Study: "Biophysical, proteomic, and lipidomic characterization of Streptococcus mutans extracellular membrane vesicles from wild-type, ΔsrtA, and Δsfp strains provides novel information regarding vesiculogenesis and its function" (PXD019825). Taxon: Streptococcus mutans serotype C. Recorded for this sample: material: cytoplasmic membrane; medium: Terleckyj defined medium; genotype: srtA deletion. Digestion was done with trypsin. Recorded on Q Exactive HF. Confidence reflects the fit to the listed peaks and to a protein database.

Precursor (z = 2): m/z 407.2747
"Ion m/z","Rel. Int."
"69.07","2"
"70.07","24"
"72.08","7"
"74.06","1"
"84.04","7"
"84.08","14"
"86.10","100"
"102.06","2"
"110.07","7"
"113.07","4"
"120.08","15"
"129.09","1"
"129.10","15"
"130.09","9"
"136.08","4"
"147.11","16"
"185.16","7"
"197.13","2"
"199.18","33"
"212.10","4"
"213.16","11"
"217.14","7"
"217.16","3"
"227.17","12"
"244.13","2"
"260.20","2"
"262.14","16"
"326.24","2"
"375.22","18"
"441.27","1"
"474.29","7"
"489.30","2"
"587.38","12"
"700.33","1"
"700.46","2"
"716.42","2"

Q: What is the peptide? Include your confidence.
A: LLLVIDK (confident)

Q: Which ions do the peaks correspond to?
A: imm. V at 72.08, imm. K-NH3 at 84.08, imm. L/I at 86.10, y1-H2O at 129.10, y1-NH3 at 130.09, y1 at 147.11, internal LV-CO at 185.16, a2 at 199.18, internal LV at 213.16, b2 at 227.17, y2-H2O at 244.13, y2 at 262.14, internal LLV at 326.24, y3 at 375.22, internal LVID at 441.27, y4 at 474.29, y5 at 587.38, y6 at 700.46